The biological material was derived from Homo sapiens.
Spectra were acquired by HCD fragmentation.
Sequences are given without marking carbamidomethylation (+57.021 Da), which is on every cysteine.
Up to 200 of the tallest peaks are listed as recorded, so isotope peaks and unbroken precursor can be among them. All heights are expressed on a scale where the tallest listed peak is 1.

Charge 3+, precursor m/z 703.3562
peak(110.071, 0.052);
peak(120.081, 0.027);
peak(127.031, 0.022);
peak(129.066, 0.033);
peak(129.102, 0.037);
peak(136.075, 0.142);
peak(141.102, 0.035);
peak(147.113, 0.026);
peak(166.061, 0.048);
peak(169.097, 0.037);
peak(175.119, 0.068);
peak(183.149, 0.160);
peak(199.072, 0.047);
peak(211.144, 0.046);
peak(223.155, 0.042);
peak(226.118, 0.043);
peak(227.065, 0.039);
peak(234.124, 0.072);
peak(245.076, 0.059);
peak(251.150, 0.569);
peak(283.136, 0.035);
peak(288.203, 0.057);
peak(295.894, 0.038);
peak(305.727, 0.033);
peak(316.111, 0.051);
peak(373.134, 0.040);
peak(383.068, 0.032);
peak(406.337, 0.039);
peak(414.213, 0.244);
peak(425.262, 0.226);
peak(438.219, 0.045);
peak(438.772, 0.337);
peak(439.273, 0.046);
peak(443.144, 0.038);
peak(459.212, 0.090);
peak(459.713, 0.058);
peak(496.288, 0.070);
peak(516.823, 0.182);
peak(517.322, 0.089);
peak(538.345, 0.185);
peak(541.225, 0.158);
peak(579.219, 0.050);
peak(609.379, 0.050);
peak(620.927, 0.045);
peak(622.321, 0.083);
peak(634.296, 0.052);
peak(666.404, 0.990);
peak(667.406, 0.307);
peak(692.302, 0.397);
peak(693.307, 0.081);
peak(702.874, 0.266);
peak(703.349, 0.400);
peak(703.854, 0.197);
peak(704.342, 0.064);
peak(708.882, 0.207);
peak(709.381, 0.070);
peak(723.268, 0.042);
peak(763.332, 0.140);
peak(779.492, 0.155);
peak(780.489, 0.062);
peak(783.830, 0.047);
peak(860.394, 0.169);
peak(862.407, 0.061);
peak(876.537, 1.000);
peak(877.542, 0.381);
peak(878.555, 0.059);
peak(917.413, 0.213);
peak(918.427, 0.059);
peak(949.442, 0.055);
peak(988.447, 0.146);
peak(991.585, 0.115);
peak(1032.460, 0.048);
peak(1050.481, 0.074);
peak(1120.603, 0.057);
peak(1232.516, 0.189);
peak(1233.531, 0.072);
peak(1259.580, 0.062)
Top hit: LHYYDPAGAEDPLGAIHLR (confidence 99%)
Theoretical neutral mass: 2107.0487 Da | Precursor mass error: -0.9 ppm | Taxon: Homo sapiens
Labelled peaks:
110.071 imm. H
129.066 AG internal
136.075 imm. Y
141.102 PA-CO internal
169.097 PA internal
175.119 y1
183.149 PL-CO internal
211.144 PL internal
223.155 a2
226.118 PAG internal
227.065 ED-H2O internal
245.076 ED internal
251.150 b2
288.203 y2
316.111 AED internal
373.134 GAED internal
414.213 b3
425.262 y3
438.772 y8(2+)
439.273 y8(2+) isotope
459.212 b8(2+)
459.713 b8(2+) isotope
496.288 y9(2+)
538.345 y4
541.225 PAGAED internal
579.219 HYYD internal
609.379 y5
666.404 y6
667.406 y6 isotope
692.302 b5
693.307 b5 isotope
708.882 y14(2+)
709.381 y14(2+) isotope
779.492 y7
780.489 y7 isotope
860.394 b7
876.537 y8
877.542 y8 isotope
917.413 b8
988.447 b9
1120.603 y10
1232.516 b11